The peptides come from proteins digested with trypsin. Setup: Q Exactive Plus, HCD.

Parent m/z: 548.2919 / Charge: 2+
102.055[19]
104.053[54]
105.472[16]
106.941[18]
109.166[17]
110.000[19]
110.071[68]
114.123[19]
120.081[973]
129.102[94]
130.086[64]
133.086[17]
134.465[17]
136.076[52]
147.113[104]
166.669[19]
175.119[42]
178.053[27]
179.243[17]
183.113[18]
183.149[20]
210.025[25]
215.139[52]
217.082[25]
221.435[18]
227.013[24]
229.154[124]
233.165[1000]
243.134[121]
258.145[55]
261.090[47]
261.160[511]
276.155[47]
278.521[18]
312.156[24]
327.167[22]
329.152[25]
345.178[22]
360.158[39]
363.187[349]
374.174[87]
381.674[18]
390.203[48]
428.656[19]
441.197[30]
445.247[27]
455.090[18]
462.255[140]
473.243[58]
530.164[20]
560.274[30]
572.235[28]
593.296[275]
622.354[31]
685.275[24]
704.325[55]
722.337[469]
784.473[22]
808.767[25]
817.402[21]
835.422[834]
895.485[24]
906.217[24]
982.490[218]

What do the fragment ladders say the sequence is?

Converting the precursor at m/z 548.2919 (2+) to neutral mass gives 1094.569 Da.

From the C-terminus, the y series, with water plus one proton (19.018) as its origin:
y1 147.113: +128.095 = K
y2 276.155: +129.042 = E
y3 363.187: +87.032 = S
y4 462.255: +99.068 = V
y5 593.296: +131.041 = M
y6 722.337: +129.041 = E
y7 835.422: +113.085 = L/I
y8 982.490: +147.068 = F
The last y ion falls 113.09 short of MH+, which corresponds to L/I

Matched peptide: LFLEMVSEK. Calculated mass: 1094.568 Da. Telling L from I takes more than these masses.

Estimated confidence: 0.99
Fragment assignments: [(147.113, "y1"), (276.155, "y2"), (363.187, "y3"), (462.255, "y4"), (593.296, "y5"), (722.337, "y6"), (835.422, "y7"), (982.490, "y8"), (261.160, "b2"), (129.102, "y1-H2O"), (130.086, "y1-NH3"), (258.145, "y2-H2O"), (345.178, "y3-H2O"), (704.325, "y6-H2O"), (233.165, "a2"), (215.139, "internal LE-CO"), (217.082, "internal SE"), (243.134, "internal LE"), (261.090, "internal EM"), (360.158, "internal EMV"), (374.174, "internal LEM"), (390.203, "internal FLE"), (473.243, "internal LEMV"), (102.055, "imm(E)"), (104.053, "imm(M)"), (120.081, "imm(F)")]